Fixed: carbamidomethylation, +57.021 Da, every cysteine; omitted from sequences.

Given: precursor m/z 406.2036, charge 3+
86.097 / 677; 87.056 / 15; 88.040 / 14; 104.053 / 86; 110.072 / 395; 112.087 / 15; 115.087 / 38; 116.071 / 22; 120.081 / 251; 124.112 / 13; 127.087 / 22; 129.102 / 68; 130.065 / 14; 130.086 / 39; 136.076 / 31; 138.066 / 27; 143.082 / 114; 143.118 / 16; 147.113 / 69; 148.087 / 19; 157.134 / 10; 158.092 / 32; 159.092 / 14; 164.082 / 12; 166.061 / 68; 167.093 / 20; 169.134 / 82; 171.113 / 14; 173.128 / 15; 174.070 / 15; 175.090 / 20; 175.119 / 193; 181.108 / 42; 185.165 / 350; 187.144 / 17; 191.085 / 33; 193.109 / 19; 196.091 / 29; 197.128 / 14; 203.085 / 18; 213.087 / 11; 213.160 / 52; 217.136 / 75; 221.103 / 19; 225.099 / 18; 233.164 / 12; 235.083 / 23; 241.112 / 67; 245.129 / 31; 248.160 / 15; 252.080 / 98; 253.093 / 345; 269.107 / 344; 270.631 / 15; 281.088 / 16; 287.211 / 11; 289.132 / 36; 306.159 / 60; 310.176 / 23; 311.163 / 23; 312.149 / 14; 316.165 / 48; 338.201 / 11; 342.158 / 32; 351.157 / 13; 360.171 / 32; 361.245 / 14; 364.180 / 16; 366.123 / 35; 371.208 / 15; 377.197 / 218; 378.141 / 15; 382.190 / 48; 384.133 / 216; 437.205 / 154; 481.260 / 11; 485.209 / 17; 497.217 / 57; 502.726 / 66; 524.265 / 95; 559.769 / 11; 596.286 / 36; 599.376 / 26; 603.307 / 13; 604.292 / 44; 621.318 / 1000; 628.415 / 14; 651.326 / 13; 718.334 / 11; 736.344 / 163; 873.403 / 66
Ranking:
1. VIMHDPFAMR, probability 0.99
Modified residues: none; Share of listed intensity explained: 78%; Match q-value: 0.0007; Organism: Dicentrarchus labrax; Measured neutral mass: 1215.589 Da
Annotated peaks: {"imm L/I": 86.097, "imm D": 88.040, "imm M": 104.053, "imm H": 110.072, "imm R-NH3": 112.087, "imm F": 120.081, "y1-NH3+": 158.092, "int AM-CO": 175.090, "y1+": 175.119, "a2+": 185.165, "int AM": 203.085, "int DP": 213.087, "b2+": 213.160, "int HD-CO": 225.099, "int MH-CO": 241.112, "int PF": 245.129, "int HD": 253.093, "int MH": 269.107, "y2-NH3+": 289.132, "y2+": 306.159, "y5++": 311.163, "int PFA": 316.165, "y3-NH3+": 360.171, "y3+": 377.197, "int IMH": 382.190, "int MHD": 384.133, "y7++": 437.205, "b4+": 481.260, "int IMHD": 497.217, "y8++": 502.726, "y4+": 524.265, "b5+": 596.286, "y5-NH3+": 604.292, "y5+": 621.318, "y6-H2O+": 718.334, "y6+": 736.344, "y7+": 873.403}

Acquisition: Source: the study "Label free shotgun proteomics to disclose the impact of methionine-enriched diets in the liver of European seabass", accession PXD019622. The sample analysed here came from Dicentrarchus labrax. Digestion was done with trypsin. Which instrument? Q Exactive.